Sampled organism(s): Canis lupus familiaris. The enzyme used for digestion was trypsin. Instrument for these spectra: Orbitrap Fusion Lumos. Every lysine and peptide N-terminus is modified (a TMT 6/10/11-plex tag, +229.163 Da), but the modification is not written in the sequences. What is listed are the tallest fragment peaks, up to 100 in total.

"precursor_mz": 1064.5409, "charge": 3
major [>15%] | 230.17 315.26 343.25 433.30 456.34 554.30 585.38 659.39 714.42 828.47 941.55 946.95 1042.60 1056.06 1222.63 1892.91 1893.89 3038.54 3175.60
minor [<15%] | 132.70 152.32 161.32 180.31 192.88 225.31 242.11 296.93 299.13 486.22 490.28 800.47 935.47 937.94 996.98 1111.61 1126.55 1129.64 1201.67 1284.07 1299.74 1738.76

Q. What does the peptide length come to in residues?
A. It contains 24 residues.

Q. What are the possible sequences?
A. IIEENITSAVPSNEQDDEYRPEGK
Confidence: 99%

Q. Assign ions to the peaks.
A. intact tag at 230.17 | internal PSN at 299.13 | a1+ at 315.26 | b1+ at 343.25 | y2+ at 433.30 | b2+ at 456.34 | internal IEEN at 486.22 | y7++ at 554.30 | b3+ at 585.38 | y4+ at 659.39 | b4+ at 714.42 | a5+ at 800.47 | b5+ at 828.47 | y14-H2O++ at 937.94 | b6+ at 941.55 | y14++ at 946.95 | b7+ at 1042.60 | b8-H2O+ at 1111.61 | y8+ at 1222.63 | b10+ at 1299.74

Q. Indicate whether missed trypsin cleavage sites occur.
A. Zero.

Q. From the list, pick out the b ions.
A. b1, b2, b3, b4, b5, b6, b7 and b10.